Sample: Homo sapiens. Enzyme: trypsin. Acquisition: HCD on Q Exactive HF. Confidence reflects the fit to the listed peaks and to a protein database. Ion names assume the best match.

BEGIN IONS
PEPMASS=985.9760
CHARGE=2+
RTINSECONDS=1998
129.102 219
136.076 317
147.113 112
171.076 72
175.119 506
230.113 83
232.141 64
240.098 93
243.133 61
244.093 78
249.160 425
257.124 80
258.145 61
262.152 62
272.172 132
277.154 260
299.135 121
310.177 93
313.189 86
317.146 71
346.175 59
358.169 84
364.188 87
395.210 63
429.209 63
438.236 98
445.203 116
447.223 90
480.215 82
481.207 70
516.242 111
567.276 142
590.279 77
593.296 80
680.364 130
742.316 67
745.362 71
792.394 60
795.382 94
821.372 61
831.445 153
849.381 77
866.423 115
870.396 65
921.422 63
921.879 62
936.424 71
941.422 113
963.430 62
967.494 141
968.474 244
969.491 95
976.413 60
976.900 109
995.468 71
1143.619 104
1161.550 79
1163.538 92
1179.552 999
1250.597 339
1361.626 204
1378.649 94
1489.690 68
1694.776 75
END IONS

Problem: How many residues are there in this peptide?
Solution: Peptide length = 17 residues.

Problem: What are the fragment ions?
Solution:
y1 +K	147.113
y2 +Y	310.177
y3 +Q	438.236
y4 +E	567.276
y5 +L	680.364
y6 +D	795.382
y7 +A	866.423
y8 +E	995.468
y10 +PS	1179.552
y10 2+	590.279
y11 +A	1250.597
y12 +Q	1378.649
y15 +STQ	1694.776
b2 +YI	277.154
b3 +S	364.188
b5 +TQ	593.296
b7 +QA	792.394
y1-H2O	129.102
y10-H2O	1161.550
y12-NH3	1361.626
y13-NH3	1489.690
b3-H2O	346.175
b4-H2O	447.223
a2	249.160
internal TQ	230.113
internal LE	243.133
internal QQ	257.124
internal STQ-H2O	299.135
internal STQ	317.146
internal TQQ	358.169
internal TQQA	429.209
internal STQQ	445.203
immonium Y	136.076

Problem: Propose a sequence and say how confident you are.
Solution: YISTQQAPSEADLEQYK
P(correct): 99%
Runners-up: n/a

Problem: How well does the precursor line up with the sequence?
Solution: A theoretical m/z of 985.9707 puts the error at +5.3 ppm.

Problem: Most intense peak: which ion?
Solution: Ion: y10. m/z: 1179.552. Corresponds to the last 10 residues (PSEADLEQYK), charge 1+.

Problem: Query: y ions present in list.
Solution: y1, y2, y3, y4, y5, y6, y7, y8, y10, y11, y12 and y15.